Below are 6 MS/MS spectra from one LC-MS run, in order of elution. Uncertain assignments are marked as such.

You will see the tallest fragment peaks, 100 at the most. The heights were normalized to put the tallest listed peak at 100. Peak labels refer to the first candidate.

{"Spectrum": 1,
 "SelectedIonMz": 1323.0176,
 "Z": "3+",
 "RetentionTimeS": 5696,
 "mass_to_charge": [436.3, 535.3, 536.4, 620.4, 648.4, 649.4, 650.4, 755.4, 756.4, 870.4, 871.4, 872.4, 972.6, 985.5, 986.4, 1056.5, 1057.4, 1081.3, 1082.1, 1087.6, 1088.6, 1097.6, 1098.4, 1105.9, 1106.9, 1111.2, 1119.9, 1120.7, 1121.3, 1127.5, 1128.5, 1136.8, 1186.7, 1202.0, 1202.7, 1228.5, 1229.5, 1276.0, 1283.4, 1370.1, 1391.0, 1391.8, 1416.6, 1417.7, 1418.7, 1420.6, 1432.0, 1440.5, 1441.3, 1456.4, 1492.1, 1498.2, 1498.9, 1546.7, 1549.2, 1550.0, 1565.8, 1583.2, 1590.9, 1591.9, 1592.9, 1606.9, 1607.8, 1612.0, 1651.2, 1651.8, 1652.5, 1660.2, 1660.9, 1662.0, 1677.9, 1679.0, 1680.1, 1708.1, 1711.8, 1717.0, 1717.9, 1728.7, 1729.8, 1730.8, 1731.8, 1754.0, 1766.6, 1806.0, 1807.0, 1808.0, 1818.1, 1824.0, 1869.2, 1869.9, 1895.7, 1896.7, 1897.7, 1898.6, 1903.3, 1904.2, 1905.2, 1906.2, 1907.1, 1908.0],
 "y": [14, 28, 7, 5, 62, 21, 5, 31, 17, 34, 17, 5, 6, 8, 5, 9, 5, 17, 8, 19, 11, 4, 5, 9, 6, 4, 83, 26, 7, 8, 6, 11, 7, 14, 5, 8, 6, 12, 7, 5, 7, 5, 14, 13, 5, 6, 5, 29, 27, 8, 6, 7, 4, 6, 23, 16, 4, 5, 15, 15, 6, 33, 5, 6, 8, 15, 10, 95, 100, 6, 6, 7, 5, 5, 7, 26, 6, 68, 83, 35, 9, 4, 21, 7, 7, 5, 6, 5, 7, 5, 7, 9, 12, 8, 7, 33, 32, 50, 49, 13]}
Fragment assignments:
* 436.3 = b1
* 535.3 = b2
* 536.4 = b2 M+1
* 620.4 = a3
* 648.4 = b3
* 649.4 = b3 M+1
* 755.4 = y6
* 756.4 = y6 M+1
* 870.4 = y7
* 871.4 = y7 M+1
* 972.6 = b7
* 985.5 = y8
* 986.4 = y8 M+1
* 1056.5 = y9
* 1057.4 = y9 M+1
* 1081.3 = y17 2+
* 1087.6 = b8
* 1088.6 = b8 M+1
* 1111.2 = b15-H2O 2+
* 1119.9 = b15 2+
* 1127.5 = y10
* 1128.5 = y10 M+1
* 1186.7 = b9
* 1202.0 = y19 2+
* 1228.5 = y11
* 1229.5 = y11 M+1
* 1276.0 = b18 2+
* 1283.4 = y20 2+
* 1416.6 = y13
* 1417.7 = y13 M+1
* 1440.5 = y23 2+
* 1456.4 = b22 2+
* 1492.1 = b23 2+
* 1498.2 = y24 2+
* 1549.2 = b24 2+
* 1565.8 = b12
* 1606.9 = b25 2+
* 1612.0 = y27 2+
* 1660.2 = y28 2+
* 1679.0 = b13
* 1680.1 = b13 M+1
* 1711.8 = y16-NH3
* 1717.0 = y29 2+
* 1728.7 = y16
* 1729.8 = y16 M+1
* 1754.0 = b27 2+
* 1766.6 = y30 2+
* 1807.0 = b14
* 1808.0 = b14 M+1
* 1818.1 = b28 2+
Putative peptide: (tmtpro)-MVIPGGIDVN(deam)TYLQK(tmtpro)PSQGMTAADDFFQGTR
Probability: 40%
Other possibilities: (tmtpro)-MVIPGGIDVNTYLQK(tmtpro)PSQ(deam)GMTAADDFFQGTR, probability 30%; (tmtpro)-MVIPGGIDVNTYLQ(deam)K(tmtpro)PSQGMTAADDFFQGTR, probability 20%

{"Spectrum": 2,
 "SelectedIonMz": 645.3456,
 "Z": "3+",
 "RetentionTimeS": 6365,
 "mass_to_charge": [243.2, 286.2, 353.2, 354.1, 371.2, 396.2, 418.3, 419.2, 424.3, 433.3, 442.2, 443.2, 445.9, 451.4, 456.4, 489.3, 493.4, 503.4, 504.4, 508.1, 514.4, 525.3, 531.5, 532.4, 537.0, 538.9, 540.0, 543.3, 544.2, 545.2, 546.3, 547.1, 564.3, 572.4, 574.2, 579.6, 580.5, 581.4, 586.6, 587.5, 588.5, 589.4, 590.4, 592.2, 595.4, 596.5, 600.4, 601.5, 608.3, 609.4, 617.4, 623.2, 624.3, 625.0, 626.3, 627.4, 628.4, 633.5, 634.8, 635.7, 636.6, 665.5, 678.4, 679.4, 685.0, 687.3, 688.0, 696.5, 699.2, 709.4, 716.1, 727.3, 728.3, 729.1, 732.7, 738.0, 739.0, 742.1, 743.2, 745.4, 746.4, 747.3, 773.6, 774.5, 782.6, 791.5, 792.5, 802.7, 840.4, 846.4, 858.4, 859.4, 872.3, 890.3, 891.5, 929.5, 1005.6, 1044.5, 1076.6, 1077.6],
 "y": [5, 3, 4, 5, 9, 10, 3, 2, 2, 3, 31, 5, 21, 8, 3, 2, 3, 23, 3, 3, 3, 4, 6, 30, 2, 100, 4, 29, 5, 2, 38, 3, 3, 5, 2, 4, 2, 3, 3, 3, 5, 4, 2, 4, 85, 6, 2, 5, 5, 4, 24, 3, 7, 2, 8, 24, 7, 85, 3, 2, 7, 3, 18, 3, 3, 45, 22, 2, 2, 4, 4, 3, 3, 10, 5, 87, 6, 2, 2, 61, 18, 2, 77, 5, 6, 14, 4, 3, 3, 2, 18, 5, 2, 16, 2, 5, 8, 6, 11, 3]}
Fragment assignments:
* 243.2 = y2
* 353.2 = y3-H2O
* 371.2 = y3
* 418.3 = b1
* 442.2 = y4
* 443.2 = y4 M+1
* 445.9 = b5 2+
* 503.4 = b6 2+
* 538.9 = b7 2+
* 543.3 = y5
* 544.2 = y5 M+1
* 595.4 = b8 2+
* 626.3 = y6-H2O
* 627.4 = y6-NH3
* 628.4 = y6-NH3 M+1
* 678.4 = b3
* 679.4 = b3 M+1
* 687.3 = b10-H2O 2+
* 738.0 = b11-H2O 2+
* 745.4 = y7
* 746.4 = y7 M+1
* 773.6 = b12-H2O 2+
* 791.5 = b4
* 792.5 = b4 M+1
* 858.4 = y8
* 859.4 = y8 M+1
* 890.3 = b14 2+
* 929.5 = y9
* 1005.6 = b6
* 1044.5 = y10
* 1076.6 = b7
* 1077.6 = b7 M+1
Putative peptide: (tmtpro)-IMEIVDAITTTAQSH
Probability: 99%
Matched intensity: 64%
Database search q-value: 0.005
Residues whose order the peaks leave open: M2-E3

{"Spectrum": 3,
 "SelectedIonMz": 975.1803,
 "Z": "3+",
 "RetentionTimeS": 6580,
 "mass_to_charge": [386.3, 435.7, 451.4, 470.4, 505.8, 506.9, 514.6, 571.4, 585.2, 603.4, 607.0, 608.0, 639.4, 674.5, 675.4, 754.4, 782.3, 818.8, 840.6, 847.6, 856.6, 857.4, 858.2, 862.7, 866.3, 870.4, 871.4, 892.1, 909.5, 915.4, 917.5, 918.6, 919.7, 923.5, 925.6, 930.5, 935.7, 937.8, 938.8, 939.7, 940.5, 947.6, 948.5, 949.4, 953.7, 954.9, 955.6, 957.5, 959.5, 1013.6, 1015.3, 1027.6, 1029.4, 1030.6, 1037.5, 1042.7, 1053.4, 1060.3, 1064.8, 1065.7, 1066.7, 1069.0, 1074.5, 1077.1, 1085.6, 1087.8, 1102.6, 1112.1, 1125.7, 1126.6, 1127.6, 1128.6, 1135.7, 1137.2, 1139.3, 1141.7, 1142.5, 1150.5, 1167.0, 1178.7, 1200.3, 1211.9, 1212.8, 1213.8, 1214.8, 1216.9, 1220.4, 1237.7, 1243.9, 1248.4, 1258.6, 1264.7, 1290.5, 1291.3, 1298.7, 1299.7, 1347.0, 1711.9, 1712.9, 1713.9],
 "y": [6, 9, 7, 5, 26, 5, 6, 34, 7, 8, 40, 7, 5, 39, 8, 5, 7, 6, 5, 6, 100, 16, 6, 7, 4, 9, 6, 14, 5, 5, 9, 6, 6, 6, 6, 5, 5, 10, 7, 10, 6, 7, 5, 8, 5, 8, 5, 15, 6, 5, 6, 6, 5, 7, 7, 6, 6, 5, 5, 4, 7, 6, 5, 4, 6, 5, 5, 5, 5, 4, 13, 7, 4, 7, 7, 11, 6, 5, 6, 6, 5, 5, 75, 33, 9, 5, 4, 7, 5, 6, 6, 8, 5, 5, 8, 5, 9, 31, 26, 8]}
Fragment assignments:
* 435.7 = b6 2+
* 571.4 = b9 2+
* 603.4 = b3
* 607.0 = b10 2+
* 639.4 = y5
* 674.5 = b4
* 675.4 = b4 M+1
* 754.4 = y6
* 856.6 = y16 2+
* 870.4 = b6
* 871.4 = b6 M+1
* 892.1 = y17 2+
* 917.5 = y7
* 918.6 = y7 M+1
* 939.7 = y18-H2O 2+ or b7-H2O
* 947.6 = b18 2+
* 957.5 = b7
* 1027.6 = y20 2+
* 1030.6 = y8
* 1085.6 = b20 2+
* 1125.7 = y22 2+
* 1127.6 = y9
* 1128.6 = y9 M+1
* 1141.7 = b9
* 1142.5 = b9 M+1
* 1212.8 = b10
* 1213.8 = b10 M+1
* 1298.7 = y11
* 1299.7 = y11 M+1
* 1347.0 = b24 2+
* 1711.9 = y16
* 1712.9 = y16 M+1
Putative peptide: (tmtpro)-AQVAPVSALAPGGN(deam)SGNPIYDFFLGR
Probability: 65%
Other possibilities: (tmtpro)-AQVAPVSALAPGGNSGN(deam)PIYDFFLGR, probability 25%

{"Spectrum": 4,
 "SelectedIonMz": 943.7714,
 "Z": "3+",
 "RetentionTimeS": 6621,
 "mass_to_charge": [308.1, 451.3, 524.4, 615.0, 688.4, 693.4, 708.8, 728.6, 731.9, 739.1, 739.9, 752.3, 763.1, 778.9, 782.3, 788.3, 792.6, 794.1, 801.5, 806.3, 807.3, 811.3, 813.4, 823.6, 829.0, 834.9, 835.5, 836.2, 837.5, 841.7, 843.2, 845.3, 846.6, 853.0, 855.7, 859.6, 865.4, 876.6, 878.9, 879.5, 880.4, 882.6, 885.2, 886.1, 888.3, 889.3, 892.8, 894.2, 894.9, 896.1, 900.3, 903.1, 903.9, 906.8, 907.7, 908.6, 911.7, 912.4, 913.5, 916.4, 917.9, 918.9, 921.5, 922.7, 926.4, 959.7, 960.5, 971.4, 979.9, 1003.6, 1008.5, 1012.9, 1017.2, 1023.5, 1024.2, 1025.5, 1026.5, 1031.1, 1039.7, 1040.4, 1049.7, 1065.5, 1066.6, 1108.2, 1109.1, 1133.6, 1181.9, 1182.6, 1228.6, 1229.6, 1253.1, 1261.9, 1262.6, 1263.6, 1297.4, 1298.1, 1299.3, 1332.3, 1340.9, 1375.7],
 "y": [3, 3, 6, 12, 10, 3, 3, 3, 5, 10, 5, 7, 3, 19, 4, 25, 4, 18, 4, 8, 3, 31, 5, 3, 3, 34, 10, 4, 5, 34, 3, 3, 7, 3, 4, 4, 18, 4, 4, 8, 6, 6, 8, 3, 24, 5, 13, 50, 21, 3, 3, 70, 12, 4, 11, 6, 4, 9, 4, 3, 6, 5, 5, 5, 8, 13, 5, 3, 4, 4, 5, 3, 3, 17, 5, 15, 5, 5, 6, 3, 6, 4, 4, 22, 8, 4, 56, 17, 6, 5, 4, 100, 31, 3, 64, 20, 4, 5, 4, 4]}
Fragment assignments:
* 308.1 = y3
* 615.0 = y5 or b8 2+
* 688.4 = b9 2+
* 693.4 = b3
* 752.3 = y6
* 801.5 = y13 2+
* 894.2 = b13-H2O 2+
* 903.1 = b13 2+
* 912.4 = y7
* 913.5 = y7 M+1
* 921.5 = b5
* 959.7 = b14 2+
* 1025.5 = y8
* 1026.5 = y8 M+1
* 1065.5 = b7
* 1108.2 = b16 2+
* 1181.9 = b17 2+
* 1228.6 = b8
* 1229.6 = b8 M+1
* 1261.9 = b18 2+
* 1297.4 = b19 2+
* 1375.7 = b9
Putative peptide: (tmtpro)-QFLLDSGYFSDNILC(cam)HFC(cam)ASM
Probability: 99%
Matched intensity: 42%
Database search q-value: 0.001
Residues whose order the peaks leave open: Q1-L3, L4-D5, S6-G7, S10-I13, S20-M21

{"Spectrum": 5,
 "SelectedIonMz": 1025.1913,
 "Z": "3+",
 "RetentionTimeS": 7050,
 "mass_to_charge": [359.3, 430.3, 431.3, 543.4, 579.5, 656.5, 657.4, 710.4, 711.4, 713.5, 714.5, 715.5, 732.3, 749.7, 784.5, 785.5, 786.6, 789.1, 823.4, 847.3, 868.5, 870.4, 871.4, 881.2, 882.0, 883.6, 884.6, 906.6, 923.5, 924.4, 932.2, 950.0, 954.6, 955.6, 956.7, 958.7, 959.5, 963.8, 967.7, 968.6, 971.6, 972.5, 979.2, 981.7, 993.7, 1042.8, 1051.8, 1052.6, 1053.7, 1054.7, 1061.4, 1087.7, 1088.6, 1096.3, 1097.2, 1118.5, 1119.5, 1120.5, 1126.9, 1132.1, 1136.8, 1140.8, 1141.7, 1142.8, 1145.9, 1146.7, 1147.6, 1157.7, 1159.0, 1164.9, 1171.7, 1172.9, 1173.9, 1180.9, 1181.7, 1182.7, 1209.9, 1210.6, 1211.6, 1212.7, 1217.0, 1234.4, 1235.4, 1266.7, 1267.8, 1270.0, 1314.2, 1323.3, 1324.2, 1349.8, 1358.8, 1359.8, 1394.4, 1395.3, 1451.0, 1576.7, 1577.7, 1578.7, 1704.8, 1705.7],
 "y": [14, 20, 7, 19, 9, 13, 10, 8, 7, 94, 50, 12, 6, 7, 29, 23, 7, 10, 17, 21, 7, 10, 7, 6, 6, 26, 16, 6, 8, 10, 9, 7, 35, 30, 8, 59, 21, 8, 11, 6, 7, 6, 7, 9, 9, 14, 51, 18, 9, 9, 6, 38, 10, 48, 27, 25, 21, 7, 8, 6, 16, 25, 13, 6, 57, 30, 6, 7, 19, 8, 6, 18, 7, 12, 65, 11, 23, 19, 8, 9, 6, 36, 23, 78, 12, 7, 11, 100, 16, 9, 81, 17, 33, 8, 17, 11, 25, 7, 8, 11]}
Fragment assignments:
* 359.3 = y3
* 430.3 = y4
* 431.3 = y4 M+1
* 543.4 = y5
* 656.5 = y6
* 713.5 = y7
* 714.5 = y7 M+1
* 732.3 = b9 2+
* 749.7 = y16 2+
* 784.5 = y8
* 883.6 = y9
* 884.6 = y9 M+1
* 932.2 = b13 2+
* 954.6 = y10
* 958.7 = b14-H2O 2+
* 967.7 = b14 2+
* 1051.8 = y21 2+
* 1053.7 = y11
* 1096.3 = b17 2+
* 1140.8 = y12
* 1141.7 = y12 M+1
* 1145.9 = b18 2+
* 1180.9 = b19 2+
* 1209.9 = b20 2+
* 1576.7 = b10
* 1704.8 = b11
Putative peptide: (tmtpro)-N(deam)QYC(cam)TFNDDIQGTASVAVAGLLAALR
Probability: 60%
Other possibilities: (tmtpro)-NQYC(cam)TFN(deam)DDIQGTASVAVAGLLAALR, probability 30%; (tmtpro)-NQ(deam)YC(cam)TFNDDIQGTASVAVAGLLAALR, probability 10%

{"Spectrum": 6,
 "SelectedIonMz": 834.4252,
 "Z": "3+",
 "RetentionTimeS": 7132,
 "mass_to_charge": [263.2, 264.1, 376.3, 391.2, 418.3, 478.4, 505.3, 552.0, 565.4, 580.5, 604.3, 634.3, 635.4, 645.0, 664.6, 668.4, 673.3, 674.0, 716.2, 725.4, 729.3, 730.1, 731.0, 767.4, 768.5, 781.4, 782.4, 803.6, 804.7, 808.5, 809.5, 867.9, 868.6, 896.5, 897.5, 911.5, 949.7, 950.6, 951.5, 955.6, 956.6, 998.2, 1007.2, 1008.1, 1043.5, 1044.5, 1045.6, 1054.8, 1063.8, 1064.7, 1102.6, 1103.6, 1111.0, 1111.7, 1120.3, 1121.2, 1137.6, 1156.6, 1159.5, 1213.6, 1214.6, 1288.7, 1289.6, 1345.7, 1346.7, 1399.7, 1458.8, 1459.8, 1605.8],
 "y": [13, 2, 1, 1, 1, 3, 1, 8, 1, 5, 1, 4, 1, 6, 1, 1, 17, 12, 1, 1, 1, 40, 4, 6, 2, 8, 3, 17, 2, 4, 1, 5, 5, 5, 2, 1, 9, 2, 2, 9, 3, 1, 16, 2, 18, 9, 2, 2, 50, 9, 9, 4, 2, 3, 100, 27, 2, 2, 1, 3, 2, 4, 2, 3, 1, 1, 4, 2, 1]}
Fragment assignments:
* 263.2 = y2
* 376.3 = y3
* 418.3 = b1
* 565.4 = b2
* 604.3 = y5
* 673.3 = b9 2+
* 730.1 = b10 2+
* 767.4 = y6
* 768.5 = y6 M+1
* 803.6 = b11 2+
* 808.5 = b4
* 809.5 = b4 M+1
* 867.9 = b12 2+
* 896.5 = y7
* 897.5 = y7 M+1
* 949.7 = b13 2+
* 955.6 = b5
* 956.6 = b5 M+1
* 1007.2 = b14 2+
* 1043.5 = y8
* 1044.5 = y8 M+1
* 1063.8 = b15 2+
* 1102.6 = b6
* 1103.6 = b6 M+1
* 1111.0 = b16-H2O 2+
* 1120.3 = b16 2+
* 1156.6 = y9
* 1213.6 = y10
* 1214.6 = y10 M+1
* 1288.7 = b8
* 1289.6 = b8 M+1
* 1345.7 = b9
* 1346.7 = b9 M+1
* 1399.7 = y12
* 1458.8 = b10
* 1459.8 = b10 M+1
* 1605.8 = b11
Putative peptide: (tmtpro)-LFDQFFGEGLFEYDLLPF
Probability: 90%
Matched intensity: 75%
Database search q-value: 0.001
Residues whose order the peaks leave open: D3-Q4, G7-E8, P17-F18

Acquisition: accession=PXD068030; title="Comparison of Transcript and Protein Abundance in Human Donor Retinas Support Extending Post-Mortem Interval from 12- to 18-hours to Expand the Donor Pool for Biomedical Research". Sample from Homo sapiens. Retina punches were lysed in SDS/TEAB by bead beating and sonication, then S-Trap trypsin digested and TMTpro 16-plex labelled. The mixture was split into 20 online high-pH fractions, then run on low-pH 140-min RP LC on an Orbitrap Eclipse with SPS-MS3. Sample conditions: material: retina (macular punch inferior to fovea); mixed in multiplex: post-mortem interval 12 h and 18 h, 7 donors; fraction: high pH fraction 33% acetonitrile. Digest: trypsin. Data were collected with CID fragmentation on Orbitrap Eclipse. Low-resolution MS/MS; allow 0.5 m/z on fragment masses.